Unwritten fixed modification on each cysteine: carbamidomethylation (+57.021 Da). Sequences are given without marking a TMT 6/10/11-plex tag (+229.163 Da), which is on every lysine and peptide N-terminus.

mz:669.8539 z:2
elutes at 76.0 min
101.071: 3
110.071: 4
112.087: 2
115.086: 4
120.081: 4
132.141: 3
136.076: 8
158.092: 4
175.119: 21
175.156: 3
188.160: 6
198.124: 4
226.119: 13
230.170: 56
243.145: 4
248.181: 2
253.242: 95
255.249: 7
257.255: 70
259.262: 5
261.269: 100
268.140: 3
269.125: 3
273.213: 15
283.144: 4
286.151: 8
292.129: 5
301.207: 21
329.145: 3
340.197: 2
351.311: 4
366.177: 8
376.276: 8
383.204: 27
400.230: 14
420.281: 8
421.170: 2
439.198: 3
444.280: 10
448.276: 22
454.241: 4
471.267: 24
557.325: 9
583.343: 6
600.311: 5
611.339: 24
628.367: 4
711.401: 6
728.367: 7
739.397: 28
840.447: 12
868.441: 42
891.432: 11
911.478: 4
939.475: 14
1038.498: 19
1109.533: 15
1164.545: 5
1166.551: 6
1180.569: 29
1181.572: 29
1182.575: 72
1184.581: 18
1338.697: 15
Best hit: AFYQEAPQR
Confidence: 0.99
Alternative assignments: none in contention
Modifications: only the fixed ones; Formula: C58[13C]4H92N15[15N]O17; Intensity explained: 44%; Protein's organism: Mytilus galloprovincialis; Precursor neutral mass: 1337.693 Da
Labelled peaks:
101.071: 3 (imm(Q))
110.071: 4 (n/a)
112.087: 2 (imm(R-NH3))
115.086: 4 (n/a)
120.081: 4 (imm(F))
132.141: 3 (n/a)
136.076: 8 (imm(Y))
158.092: 4 (y1-NH3)
175.119: 21 (y1)
175.156: 3 (n/a)
188.160: 6 (n/a)
198.124: 4 (n/a)
226.119: 13 (n/a)
230.170: 56 (intact tag)
243.145: 4 (n/a)
248.181: 2 (n/a)
253.242: 95 (n/a)
255.249: 7 (n/a)
257.255: 70 (n/a)
259.262: 5 (n/a)
261.269: 100 (n/a)
268.140: 3 (n/a)
269.125: 3 (n/a)
273.213: 15 (a1)
283.144: 4 (n/a)
286.151: 8 (y2-NH3)
292.129: 5 (n/a)
301.207: 21 (b1)
329.145: 3 (int. QEA)
340.197: 2 (n/a)
351.311: 4 (n/a)
366.177: 8 (n/a)
376.276: 8 (n/a)
383.204: 27 (y3-NH3)
400.230: 14 (y3)
420.281: 8 (a2)
421.170: 2 (int. YQE)
439.198: 3 (int. FYQ)
444.280: 10 (n/a)
448.276: 22 (b2)
454.241: 4 (y4-NH3)
471.267: 24 (y4)
557.325: 9 (n/a)
583.343: 6 (a3)
600.311: 5 (y5)
611.339: 24 (b3)
628.367: 4 (n/a)
711.401: 6 (a4)
728.367: 7 (y6)
739.397: 28 (b4)
840.447: 12 (a5)
868.441: 42 (b5)
891.432: 11 (y7)
911.478: 4 (a6)
939.475: 14 (b6)
1038.498: 19 (y8)
1109.533: 15 (n/a)
1164.545: 5 (n/a)
1166.551: 6 (n/a)
1180.569: 29 (n/a)
1181.572: 29 (n/a)
1182.575: 72 (n/a)
1184.581: 18 (n/a)
1338.697: 15 (precursor)

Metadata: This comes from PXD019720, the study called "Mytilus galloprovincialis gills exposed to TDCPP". The biological source of the sample is Mytilus galloprovincialis. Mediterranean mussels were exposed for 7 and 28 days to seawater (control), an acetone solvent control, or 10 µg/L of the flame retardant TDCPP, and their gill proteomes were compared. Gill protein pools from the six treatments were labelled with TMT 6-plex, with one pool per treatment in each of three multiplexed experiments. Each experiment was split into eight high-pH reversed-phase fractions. Sample conditions: run type: fraction series; material: gills; mixed conditions: control, solvent control (acetone) and TDCPP 10 µg/L at 7 and 28 days; extract: high pH reversed-phase peptide fraction; fraction: fraction 4. Cleaved with trypsin. Spectra from LTQ Orbitrap Elite.